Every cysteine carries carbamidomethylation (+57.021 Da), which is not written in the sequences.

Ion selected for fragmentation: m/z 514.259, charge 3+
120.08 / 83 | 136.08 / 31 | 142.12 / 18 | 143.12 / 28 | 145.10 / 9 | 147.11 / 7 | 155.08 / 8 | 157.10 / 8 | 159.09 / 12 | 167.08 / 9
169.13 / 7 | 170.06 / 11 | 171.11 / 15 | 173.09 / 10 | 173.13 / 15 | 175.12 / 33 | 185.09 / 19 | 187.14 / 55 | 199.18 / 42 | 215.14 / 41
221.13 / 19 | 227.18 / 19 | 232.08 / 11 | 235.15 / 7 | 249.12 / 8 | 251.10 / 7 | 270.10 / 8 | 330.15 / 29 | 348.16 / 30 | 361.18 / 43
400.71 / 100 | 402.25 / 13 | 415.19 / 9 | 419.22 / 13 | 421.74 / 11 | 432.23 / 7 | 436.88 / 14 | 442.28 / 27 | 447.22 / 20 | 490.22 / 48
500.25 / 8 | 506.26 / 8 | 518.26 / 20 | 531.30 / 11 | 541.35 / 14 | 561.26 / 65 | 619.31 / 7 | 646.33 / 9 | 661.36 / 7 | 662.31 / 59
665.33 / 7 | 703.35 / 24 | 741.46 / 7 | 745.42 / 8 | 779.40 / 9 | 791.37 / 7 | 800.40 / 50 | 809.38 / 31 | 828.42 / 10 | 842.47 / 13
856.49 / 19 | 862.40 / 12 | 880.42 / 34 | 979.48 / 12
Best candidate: ITPSYVAFTAEGER (99%)
PTMs: none
Formula: C69H105N17O23
Theoretical neutral mass: 1539.7569 Da
Intensity explained: 60%
Cleavages seen: 9 of 13
Taxon: Psylliodes chrysocephalus
Measured neutral mass: 1539.755 Da
Residues whose order the peaks leave open: I1-T2, P3-Y5, G12-E13
Peaks accounted for: 175.12 y1; 361.18 y3; 490.22 y4; 561.26 y5; 662.31 y6; 809.38 y7; 880.42 y8; 979.48 y9; 215.14 b2; 661.36 b6; 791.37 y7-H2O; 862.40 y8-H2O; 187.14 a2; 143.12 VA-CO internal; 145.10 TA-CO internal; 155.08 TA-H2O internal; 157.10 PS-CO internal; 167.08 PS-H2O internal; 171.11 VA internal; 173.09 TA internal; 185.09 PS internal; 221.13 FT-CO internal; 249.12 FT internal; 251.10 SY internal; 330.15 PSY-H2O internal; 348.16 PSY internal; 447.22 PSYV internal; 518.26 PSYVA internal; 665.33 PSYVAF internal; 120.08 F immonium; 136.08 Y immonium

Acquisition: This sample is of Psylliodes chrysocephalus origin. Digestion: trypsin. Instrument: Q Exactive (fragmentation by HCD).